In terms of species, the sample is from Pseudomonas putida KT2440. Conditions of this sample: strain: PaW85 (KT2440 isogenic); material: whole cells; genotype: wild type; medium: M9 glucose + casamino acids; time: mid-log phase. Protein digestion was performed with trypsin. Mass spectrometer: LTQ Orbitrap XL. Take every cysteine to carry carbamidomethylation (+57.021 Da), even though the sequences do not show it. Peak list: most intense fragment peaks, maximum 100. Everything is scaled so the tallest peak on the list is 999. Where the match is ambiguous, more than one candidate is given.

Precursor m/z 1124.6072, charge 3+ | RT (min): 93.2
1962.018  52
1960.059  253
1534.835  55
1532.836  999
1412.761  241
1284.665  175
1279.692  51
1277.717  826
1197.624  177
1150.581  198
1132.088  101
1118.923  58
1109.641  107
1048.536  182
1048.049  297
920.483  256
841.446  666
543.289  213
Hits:
* RPVGSTATAPASTSKPATSAPSAPAPVVATVPAAER (good)
Explained intensity: 91%; Residues the ladder does not order: R1-A9, P10-T13, P16-A20, P21-A23, P24-A25, P26-V28, A29-V31, P32-A34, E35-R36
Ions assigned: 1532.836 [y16+], 1277.717 [y13+], 841.446 [b9+], 1048.049 [b23++], 920.483 [b20++], 1960.059 [y21+], 1412.761 [b15+], 543.289 [y5+], 1197.624 [b13+], 1284.665 [b14+], 1109.641 [y11+], 1132.088 [b25++], 1118.923 [precursor-NH3+++], 1534.835 [b34++], 1279.692 [b28++]